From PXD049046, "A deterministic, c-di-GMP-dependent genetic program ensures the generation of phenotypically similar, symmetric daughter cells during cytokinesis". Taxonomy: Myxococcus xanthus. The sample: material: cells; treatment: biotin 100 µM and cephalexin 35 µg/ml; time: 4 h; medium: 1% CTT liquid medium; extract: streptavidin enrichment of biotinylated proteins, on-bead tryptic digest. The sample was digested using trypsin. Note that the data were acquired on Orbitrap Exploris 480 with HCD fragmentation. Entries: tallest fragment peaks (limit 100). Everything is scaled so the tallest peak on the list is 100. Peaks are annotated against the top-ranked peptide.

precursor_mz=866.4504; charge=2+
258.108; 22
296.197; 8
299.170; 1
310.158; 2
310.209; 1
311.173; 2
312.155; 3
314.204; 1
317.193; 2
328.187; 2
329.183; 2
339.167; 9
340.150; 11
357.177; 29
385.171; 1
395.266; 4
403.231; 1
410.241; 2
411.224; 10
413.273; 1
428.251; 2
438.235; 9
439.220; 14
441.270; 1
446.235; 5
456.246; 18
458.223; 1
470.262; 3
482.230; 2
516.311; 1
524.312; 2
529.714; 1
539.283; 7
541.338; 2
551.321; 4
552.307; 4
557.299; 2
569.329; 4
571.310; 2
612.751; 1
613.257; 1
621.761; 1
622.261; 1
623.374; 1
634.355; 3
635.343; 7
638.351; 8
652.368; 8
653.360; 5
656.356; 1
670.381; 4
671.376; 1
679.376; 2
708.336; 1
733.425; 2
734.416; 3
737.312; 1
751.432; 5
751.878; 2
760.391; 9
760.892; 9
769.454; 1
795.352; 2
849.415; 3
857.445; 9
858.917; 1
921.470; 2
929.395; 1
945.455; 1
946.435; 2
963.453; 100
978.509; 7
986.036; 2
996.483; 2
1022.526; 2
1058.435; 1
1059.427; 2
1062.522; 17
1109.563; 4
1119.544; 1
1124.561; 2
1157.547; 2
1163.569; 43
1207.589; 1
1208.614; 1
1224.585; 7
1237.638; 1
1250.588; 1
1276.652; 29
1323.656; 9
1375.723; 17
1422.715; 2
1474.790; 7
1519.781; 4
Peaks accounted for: y3 +AAR 317.193, y4 +E 446.235, y6 +FD 708.336, y9 +PAS 963.453, y9²⁺ 482.230, y10 +V 1062.522, y11 +T 1163.569, y12 +I 1276.652, y13 +V 1375.723, y14 +V 1474.790, b2 +QE 258.108, b3 +V 357.177, b4 +V 456.246, b5 +I 569.329, b6 +T 670.381, y9-NH3 946.435, b3-H2O 339.167, b3-NH3 340.150, b4-H2O 438.235, b4-NH3 439.220, b5-H2O 551.321, b5-NH3 552.307, b6-H2O 652.368, b7-H2O 751.432, a3 329.183, a4 428.251, a5 541.338, precursor-H2O²⁺ 857.445, int(EVV) 328.187, int(VVIT) 413.273, int(EVVI) 441.270
Assignment: QEVVITVPASFDEAAR, 99%
Modifications: none
Molecular formula: C76H122N20O26
Monoisotopic mass: 1730.8839 Da
Mass error: +1.3 ppm
Residues whose order the peaks leave open: Q1-E2, P8-S10, F11-D12, A14-R16